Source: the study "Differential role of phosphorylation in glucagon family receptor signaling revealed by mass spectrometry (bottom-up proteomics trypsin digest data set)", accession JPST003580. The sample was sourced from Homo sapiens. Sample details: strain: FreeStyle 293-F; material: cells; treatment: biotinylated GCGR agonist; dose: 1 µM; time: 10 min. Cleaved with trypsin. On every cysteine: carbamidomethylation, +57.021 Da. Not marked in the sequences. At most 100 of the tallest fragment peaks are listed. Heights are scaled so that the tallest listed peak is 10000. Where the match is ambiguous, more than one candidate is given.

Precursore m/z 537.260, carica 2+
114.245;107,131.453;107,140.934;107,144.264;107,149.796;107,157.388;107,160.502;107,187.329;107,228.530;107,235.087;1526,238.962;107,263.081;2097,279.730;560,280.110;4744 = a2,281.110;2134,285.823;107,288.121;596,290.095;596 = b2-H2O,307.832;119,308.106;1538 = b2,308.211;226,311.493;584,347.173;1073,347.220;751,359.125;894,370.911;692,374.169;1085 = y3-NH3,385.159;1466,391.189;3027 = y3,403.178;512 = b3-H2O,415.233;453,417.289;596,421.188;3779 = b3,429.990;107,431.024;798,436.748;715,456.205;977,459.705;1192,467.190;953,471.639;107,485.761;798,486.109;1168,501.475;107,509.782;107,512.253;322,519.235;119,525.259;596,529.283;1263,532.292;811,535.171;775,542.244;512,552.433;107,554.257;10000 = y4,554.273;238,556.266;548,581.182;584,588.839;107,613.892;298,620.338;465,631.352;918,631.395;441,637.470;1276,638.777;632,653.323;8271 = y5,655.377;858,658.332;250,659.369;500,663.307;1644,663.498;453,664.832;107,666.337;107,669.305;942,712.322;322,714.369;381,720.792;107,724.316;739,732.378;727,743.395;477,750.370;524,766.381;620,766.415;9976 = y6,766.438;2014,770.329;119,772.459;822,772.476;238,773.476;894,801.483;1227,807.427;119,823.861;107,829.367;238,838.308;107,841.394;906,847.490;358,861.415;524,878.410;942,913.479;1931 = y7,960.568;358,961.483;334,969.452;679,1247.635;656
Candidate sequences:
1. CFLVYSER | near certain
Modified residues: only the fixed ones | Cleavages seen: 5 of 7 | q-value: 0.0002 | Species: Homo sapiens | Measured neutral mass: 1072.505 Da